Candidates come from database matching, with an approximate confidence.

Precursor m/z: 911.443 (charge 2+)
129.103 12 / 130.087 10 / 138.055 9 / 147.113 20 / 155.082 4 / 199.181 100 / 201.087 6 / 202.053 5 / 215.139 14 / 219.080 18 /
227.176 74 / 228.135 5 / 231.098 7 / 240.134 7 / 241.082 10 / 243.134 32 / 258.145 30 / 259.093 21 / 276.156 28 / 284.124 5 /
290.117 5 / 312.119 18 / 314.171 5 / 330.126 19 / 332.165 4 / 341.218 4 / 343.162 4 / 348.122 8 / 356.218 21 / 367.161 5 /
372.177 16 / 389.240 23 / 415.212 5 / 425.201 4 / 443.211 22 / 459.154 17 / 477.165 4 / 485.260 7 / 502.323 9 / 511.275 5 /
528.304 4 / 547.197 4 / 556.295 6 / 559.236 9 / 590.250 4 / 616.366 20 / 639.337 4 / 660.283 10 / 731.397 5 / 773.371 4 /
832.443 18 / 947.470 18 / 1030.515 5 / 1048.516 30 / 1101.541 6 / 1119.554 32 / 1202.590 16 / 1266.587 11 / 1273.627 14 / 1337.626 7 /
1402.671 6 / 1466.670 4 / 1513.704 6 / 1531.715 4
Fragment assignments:
147.113  y1
276.156  y2
389.240  y3
502.323  y4
616.366  y5
731.397  y6
832.443  y7
947.470  y8
1048.516  y9
1119.554  y10
1266.587  y11
1337.626  y12
1466.670  y13
227.176  b2
356.218  b3
485.260  b4
556.295  b5
129.103  y1-H2O
130.087  y1-NH3
258.145  y2-H2O
1030.515  y9-H2O
1101.541  y10-H2O
1202.590  y11-CH4SO
1273.627  y12-CH4SO
1402.671  y13-CH4SO
1531.715  y14-CH4SO
639.337  b6-CH4SO
199.181  a2
528.304  a5
201.087  internal EA
215.139  internal LE-CO
219.080  internal AM[Oxidation]
228.135  internal NL
231.098  internal EE-CO
241.082  internal EE-H2O
243.134  internal LE
259.093  internal EE
290.117  internal AM[Oxidation]A
341.218  internal NLI
343.162  internal DNL
348.122  internal EAM[Oxidation]
372.177  internal LEE
443.211  internal LEEA
477.165  internal EEAM[Oxidation]
Best match: ILEEAM[Oxidation]ATDTDNLIEK
P(correct): 99%
Elemental formula: C76H128N18O31S
Precursor neutral mass: 1820.871 Da
Order not fixed by the main ion series: none

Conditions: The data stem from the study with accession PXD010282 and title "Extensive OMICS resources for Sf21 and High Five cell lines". Species in the dataset: Spodoptera frugiperda and Trichoplusia ni. Recorded for this sample: strain: Sf21; material: cells; extract: tryptic peptides, high pH reversed-phase prefractionated; method: MaxQuant Andromeda peak list, HCD FTMS. The proteins were cleaved with trypsin. Charge deconvolution was applied to those fragments whose charge was readable.